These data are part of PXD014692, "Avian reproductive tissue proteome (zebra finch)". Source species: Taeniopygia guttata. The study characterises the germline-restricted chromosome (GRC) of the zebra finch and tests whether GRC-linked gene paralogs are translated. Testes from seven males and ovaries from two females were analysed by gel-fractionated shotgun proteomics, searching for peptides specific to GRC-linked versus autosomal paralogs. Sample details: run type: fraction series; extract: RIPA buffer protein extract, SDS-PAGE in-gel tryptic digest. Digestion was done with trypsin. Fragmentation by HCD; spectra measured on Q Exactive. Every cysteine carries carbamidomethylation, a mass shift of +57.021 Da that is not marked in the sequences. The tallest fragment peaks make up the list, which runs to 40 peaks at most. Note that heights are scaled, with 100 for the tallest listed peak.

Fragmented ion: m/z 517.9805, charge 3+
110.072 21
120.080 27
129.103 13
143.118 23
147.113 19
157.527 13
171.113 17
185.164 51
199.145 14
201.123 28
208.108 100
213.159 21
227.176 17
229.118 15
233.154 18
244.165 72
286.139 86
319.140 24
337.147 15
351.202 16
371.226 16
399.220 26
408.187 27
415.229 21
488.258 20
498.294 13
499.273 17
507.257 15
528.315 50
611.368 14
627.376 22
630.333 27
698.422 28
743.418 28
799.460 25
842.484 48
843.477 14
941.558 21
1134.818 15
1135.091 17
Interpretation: LGDILVVVLAAHFGK (almost certain, 99%)
Modifications: none; Molecular formula: C74H122N18O18; Precursor mass error: +0.8 ppm; Matched intensity: 39%; Bonds covered: 10 of 14; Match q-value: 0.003; Stretches of unproven order: L1-G2, L5-V6, F13-G14
Ion assignments:
  110.072 Imm-H
  120.080 Imm-F
  129.103 y1-H2O
  143.118 a2
  147.113 y1
  171.113 b2
  286.139 b3
  351.202 y3
  371.226 a4
  399.220 b4
  488.258 y4
  611.368 b6
  630.333 y6
  743.418 y7
  842.484 y8
  941.558 y9